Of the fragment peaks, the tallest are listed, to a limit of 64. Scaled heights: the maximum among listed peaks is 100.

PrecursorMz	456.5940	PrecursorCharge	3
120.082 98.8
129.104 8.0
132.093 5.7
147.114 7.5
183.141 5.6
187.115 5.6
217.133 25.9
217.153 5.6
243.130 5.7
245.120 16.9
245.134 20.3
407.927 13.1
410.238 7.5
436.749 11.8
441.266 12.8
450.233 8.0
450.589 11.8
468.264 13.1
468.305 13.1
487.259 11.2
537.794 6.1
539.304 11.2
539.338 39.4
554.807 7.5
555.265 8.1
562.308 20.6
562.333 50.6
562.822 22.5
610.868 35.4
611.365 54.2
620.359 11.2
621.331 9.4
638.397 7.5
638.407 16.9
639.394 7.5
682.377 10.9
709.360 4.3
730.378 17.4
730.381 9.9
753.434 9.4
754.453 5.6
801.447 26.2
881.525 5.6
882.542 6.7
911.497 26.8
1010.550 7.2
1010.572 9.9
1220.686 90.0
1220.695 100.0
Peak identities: 147.114 is y1, 468.305 is y4, 539.338 is y5, 638.397 is y6, 753.434 is y7, 881.525 is y8, 441.266 is y8++, 1010.572 is y9, 562.333 is y10++, 1220.695 is y11, 610.868 is y11++, 245.134 is b2, 487.259 is b4, 730.378 is b6, 554.807 is b10++, 129.104 is y1-H2O, 217.133 is a2, 450.589 is p-H2O+++, 682.377 is int PLEKDV, 120.082 is F immonium
Shortlist: {"FPLEKDVAAHLK": "99%"}
Modified residues: none | Formula: C64H102N16O17 | Bonds covered: 10 of 11 | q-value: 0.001 | Taxon: Opisthorchis viverrini | Precursor neutral mass: 1366.760 Da

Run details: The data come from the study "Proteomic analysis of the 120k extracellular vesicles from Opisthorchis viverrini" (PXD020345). Species sampled: Opisthorchis viverrini. The study characterises the proteome of purified 120k extracellular vesicles secreted by adult Opisthorchis viverrini liver flukes. The vesicles were split by sequential extraction into surface peptides released by trypsin shaving, intravesicular cargo proteins and membrane proteins. Cargo and membrane proteins were each run on a gel and cut into five slices. Recorded for this sample: material: 120k extracellular vesicles from adult worm excretory/secretory products; medium: RPMI 1640 with 1% glucose; extract: surface peptides (trypsin shaving). Digest: trypsin. Analysis was carried out on TripleTOF 6600.